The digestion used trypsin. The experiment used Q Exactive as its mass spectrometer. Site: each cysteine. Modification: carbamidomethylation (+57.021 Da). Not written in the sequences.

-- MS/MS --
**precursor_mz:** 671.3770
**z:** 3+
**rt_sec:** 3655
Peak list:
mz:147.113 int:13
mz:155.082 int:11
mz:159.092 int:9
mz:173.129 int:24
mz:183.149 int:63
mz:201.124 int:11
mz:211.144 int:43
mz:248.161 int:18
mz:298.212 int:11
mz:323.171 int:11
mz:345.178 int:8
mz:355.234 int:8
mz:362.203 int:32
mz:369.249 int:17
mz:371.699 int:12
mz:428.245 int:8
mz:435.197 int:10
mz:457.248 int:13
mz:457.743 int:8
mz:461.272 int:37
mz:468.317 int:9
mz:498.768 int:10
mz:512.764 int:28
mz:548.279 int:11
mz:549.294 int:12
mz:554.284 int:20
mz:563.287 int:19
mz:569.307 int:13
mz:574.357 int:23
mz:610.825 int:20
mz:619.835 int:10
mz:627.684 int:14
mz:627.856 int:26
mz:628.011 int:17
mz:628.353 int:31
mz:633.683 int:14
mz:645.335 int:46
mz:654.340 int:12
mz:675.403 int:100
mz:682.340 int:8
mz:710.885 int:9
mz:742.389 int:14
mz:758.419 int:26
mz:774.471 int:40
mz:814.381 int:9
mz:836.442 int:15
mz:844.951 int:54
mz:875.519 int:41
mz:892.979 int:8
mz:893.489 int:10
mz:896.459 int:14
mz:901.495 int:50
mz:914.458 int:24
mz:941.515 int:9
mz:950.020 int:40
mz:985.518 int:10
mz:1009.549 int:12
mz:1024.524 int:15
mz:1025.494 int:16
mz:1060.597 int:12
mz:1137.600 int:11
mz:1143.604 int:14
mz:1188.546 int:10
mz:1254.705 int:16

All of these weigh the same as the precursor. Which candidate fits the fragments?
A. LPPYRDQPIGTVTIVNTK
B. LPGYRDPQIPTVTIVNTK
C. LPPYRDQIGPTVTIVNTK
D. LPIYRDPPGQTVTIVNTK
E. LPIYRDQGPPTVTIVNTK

Candidate D. Totals of matched b and y ions: 16 for A, 14 for B, 16 for C, 20 for D and 18 for E.

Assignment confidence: confident
Peak labels:
y1 147.113
int(PG) 155.082
int(TV-CO) 173.129
a2 183.149
int(TV) 201.124
b2 211.144
y2 248.161
y3-NH3 345.178
y3 362.203
int(YRD) 435.197
y4 461.272
int(IYRD) 548.279
b10 2+ 569.307
y5 574.357
b11-H2O 2+ 610.825
b11 2+ 619.835
y12 2+ 627.856
y12 2+ iso1 628.353
y17 3+ 633.683
int(PIYRD) 645.335
y6 675.403
b13-H2O 2+ 710.885
int(PIYRDP) 742.389
b6 758.419
y7 774.471
y15-NH3 2+ 836.442
y15 2+ 844.951
y8 875.519
y16-NH3 2+ 892.979
y16 2+ 901.495
y17-NH3 2+ 941.515
y17 2+ 950.020
b9 1009.549
y10 1060.597
b10 1137.600
y12 1254.705